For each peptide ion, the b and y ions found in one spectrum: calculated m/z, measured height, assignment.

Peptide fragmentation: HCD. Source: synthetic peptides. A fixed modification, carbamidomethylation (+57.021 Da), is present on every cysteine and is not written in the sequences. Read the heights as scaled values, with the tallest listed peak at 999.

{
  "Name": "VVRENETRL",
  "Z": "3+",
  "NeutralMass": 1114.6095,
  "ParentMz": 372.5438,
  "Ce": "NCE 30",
  "ms2": [[132.102,150,"y1"],[389.251,220,"y3"],[459.244,360,"y7^2"],[508.778,999,"y8^2"],[518.293,80,"y4"],[632.336,60,"y5"],[761.379,60,"y6"]]
}

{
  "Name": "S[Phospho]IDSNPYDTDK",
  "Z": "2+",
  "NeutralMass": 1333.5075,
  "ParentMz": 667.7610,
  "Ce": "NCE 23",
  "ms2": [[147.113,100,"y1"],[281.090,130,"b2"],[363.187,90,"y3"],[396.117,70,"b3"],[478.214,100,"y4"],[483.149,100,"b4"],[738.330,999,"y6"],[852.373,270,"y7"],[939.405,370,"y8"],[1054.432,589,"y9"]]
}

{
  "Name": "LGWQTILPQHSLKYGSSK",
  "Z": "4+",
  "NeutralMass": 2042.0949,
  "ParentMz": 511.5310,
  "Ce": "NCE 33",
  "ms2": [[147.113,140,"y1"],[171.113,70,"b2"],[234.145,50,"y2"],[271.134,20,"y5^2"],[321.177,20,"y3"],[357.192,40,"b3"],[378.198,80,"y4"],[411.219,90,"y11^3"],[435.240,30,"y8^2"],[448.914,20,"y12^3"],[485.251,60,"b4"],[503.769,180,"y9^2"],[541.262,150,"y5"],[567.799,50,"y10^2"],[586.298,120,"b5"],[616.325,999,"y11^2"],[669.357,80,"y6"],[672.867,280,"y12^2"],[699.382,60,"b6"],[729.409,50,"y13^2"],[779.933,90,"y14^2"],[782.441,80,"y7"],[843.962,20,"y15^2"],[869.473,160,"y8"],[1006.532,210,"y9"],[1134.590,30,"y10"],[1231.643,80,"y11"]]
}

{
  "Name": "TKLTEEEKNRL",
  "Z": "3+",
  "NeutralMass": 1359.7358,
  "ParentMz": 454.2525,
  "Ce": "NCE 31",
  "ms2": [[230.150,120,"b2"],[265.674,20,"y4^2"],[288.203,10,"y2"],[330.195,60,"y5^2"],[343.234,30,"b3"],[394.717,20,"y6^2"],[402.246,100,"y3"],[416.208,20,"b7^2"],[459.238,100,"y7^2"],[509.762,509,"y8^2"],[530.341,90,"y4"],[566.304,999,"y9^2"],[573.324,20,"b5"],[630.351,130,"y10^2"],[659.383,80,"y5"],[702.367,20,"b6"],[788.426,70,"y6"],[831.409,10,"b7"],[917.469,70,"y7"],[1018.516,40,"y8"]]
}

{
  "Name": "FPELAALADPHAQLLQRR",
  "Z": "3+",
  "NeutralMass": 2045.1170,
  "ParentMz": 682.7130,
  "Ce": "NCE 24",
  "ms2": [[175.119,111,"y1"],[245.128,166,"b2"],[374.171,222,"b3"],[487.255,166,"b4"],[558.292,166,"b5"],[559.831,999,"y9^2"],[617.344,111,"y10^2"],[629.329,111,"b6"],[652.863,389,"y11^2"],[709.405,444,"y12^2"],[742.413,111,"b7"],[744.923,833,"y13^2"],[780.442,888,"y14^2"],[836.984,444,"y15^2"],[901.505,500,"y16^2"],[928.477,222,"b9"],[950.032,55,"y17^2"]]
}

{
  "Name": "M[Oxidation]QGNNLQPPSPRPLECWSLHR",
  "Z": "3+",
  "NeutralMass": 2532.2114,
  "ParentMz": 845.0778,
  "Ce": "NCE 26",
  "ms2": [[175.119,62,"y1"],[276.101,87,"b2"],[333.123,37,"b3"],[561.209,25,"b5"],[674.293,25,"b6"],[725.872,37,"y11^2"],[802.351,62,"b7"],[817.915,25,"y13^2"],[866.441,999,"y14^2"],[930.470,137,"y15^2"],[987.012,100,"y16^2"],[1044.034,75,"y17^2"],[1101.055,87,"y18^2"],[1129.566,212,"y19^2"],[1193.595,37,"y20^2"]]
}

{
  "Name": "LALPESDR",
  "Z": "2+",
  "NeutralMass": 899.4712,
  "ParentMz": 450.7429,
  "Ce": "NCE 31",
  "ms2": [[175.119,110,"y1"],[185.128,420,"b2"],[298.213,30,"b3"],[302.140,450,"y5^2"],[358.682,70,"y6^2"],[377.178,110,"y3"],[506.221,100,"y4"],[603.273,999,"y5"],[716.357,150,"y6"],[787.394,100,"y7"]]
}